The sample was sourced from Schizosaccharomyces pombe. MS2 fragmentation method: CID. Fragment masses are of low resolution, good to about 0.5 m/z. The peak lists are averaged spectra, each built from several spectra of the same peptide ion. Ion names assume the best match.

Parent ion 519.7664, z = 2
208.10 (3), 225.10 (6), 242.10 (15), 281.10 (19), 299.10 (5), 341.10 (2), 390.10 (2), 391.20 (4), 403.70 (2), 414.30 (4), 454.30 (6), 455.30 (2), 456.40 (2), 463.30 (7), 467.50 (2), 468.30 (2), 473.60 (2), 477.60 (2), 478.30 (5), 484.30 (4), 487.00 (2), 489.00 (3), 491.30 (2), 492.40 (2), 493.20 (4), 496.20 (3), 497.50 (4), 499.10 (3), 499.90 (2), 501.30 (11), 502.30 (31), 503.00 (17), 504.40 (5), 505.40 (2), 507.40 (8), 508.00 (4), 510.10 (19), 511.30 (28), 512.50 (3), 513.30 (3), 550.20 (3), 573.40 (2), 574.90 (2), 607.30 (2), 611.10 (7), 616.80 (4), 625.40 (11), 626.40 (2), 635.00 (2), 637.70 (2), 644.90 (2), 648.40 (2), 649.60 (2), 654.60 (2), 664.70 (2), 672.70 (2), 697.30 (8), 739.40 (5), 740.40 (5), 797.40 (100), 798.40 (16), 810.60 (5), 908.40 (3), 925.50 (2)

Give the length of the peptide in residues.
Residues: 9.

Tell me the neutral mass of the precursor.
The calculation (m/z − 1.00728) × 2 returns 1037.518 Da.

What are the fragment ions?
y3 (391.20), y4 (478.30), y5 (625.40), y7 (797.40), y8 (925.50), y8^2 (463.30), b2 (242.10), b4 (414.30), b6 (648.40), y5-H2O (607.30), y8-NH3 (908.40), b2-NH3 (225.10), b3-H2O (281.10), y5 M+1 (626.40), y7 M+1 (798.40)

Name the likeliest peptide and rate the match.
LQGDFSPFK
Chance of being right: 0.99
Also possible: none found